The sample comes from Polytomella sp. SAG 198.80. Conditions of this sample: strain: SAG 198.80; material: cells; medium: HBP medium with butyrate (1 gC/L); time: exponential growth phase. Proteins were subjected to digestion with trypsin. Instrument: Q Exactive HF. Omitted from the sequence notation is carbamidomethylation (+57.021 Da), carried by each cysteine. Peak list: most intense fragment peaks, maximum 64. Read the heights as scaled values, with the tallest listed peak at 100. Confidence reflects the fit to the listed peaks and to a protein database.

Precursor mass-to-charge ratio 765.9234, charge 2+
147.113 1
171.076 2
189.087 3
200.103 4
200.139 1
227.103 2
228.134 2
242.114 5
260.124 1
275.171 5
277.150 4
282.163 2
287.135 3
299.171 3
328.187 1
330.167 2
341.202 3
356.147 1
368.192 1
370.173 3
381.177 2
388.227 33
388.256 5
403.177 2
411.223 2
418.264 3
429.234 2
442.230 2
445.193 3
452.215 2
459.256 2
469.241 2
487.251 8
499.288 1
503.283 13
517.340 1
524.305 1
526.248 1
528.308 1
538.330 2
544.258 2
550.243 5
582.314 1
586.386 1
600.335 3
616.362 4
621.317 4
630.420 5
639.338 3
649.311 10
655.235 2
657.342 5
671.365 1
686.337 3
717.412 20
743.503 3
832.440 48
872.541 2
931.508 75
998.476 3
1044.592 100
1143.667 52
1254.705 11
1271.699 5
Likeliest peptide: TSAQVLVDTIDLGAK (prob. 99%)
Modifications: none | Formula: C66H115N17O24 | Precursor error: +1.4 ppm | Intensity explained: 76% | Bond coverage: 12 of 14 | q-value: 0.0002 | Protein: 3-hydroxyacyl-CoA dehydrogenase (PPAR00522_LOCUS4198, A0A7S0UTE4) | Measured neutral mass: 1529.832 Da
Marked peaks: y1 at 147.113; b2-H2O at 171.076; b2 at 189.087; internal AQ at 200.103; y2-H2O at 200.139; internal QV at 228.134; b3-H2O at 242.114; b3 at 260.124; y3 at 275.171; internal SAQ at 287.135; internal AQV at 299.171; internal LVD at 328.187; internal DTI at 330.167; b4-H2O at 370.173; y4 at 388.256; internal LVDT at 429.234; internal DTID at 445.193; a5 at 459.256; b5-H2O at 469.241; b5 at 487.251; y5 at 503.283; b6 at 600.335; y6 at 616.362; y7 at 717.412; y8 at 832.440; y9 at 931.508; y10 at 1044.592; y11 at 1143.667; y12-NH3 at 1254.705